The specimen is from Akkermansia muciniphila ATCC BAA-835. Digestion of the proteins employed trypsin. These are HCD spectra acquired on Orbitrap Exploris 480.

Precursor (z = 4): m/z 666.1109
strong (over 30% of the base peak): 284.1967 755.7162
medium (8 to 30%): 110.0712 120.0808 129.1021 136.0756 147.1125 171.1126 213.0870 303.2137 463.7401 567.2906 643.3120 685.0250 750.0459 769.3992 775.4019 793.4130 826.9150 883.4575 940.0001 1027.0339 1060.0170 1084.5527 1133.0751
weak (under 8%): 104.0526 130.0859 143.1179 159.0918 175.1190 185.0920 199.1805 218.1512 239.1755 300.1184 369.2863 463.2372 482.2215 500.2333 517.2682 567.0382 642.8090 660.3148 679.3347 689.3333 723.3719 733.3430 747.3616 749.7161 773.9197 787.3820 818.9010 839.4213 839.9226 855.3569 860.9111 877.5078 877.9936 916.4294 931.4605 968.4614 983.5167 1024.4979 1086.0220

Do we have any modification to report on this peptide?
Negative.

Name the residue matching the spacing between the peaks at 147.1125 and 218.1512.
The distance between the peaks is 71.0387, which fits the residue mass of alanine (A), 71.0371.

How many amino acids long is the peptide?
23 amino acid residues.

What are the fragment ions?
imm(F) (120.0808), y1-H2O (129.1021), y1-NH3 (130.0859), a2 (143.1179), y1 (147.1125), imm(W) (159.0918), b2 (171.1126), int PD-CO (185.0920), int PD (213.0870), y2 (218.1512), b3 (284.1967), int PDS (300.1184), int PDSSL (500.2333), y17+++ (685.0250), y18+++ (723.3719), y19+++ (755.7162), y12++ (769.3992), y20+++ (793.4130), y13++ (826.9150), y14++ (883.4575), y15++ (940.0001), y16++ (983.5167), y17++ (1027.0339), y18++ (1084.5527), y19++ (1133.0751)

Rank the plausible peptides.
* LGILPDSSLIDNKKERFECVWAK, very high, 99%

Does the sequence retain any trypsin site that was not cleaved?
Uncut after K13, K14 and R16; total 3.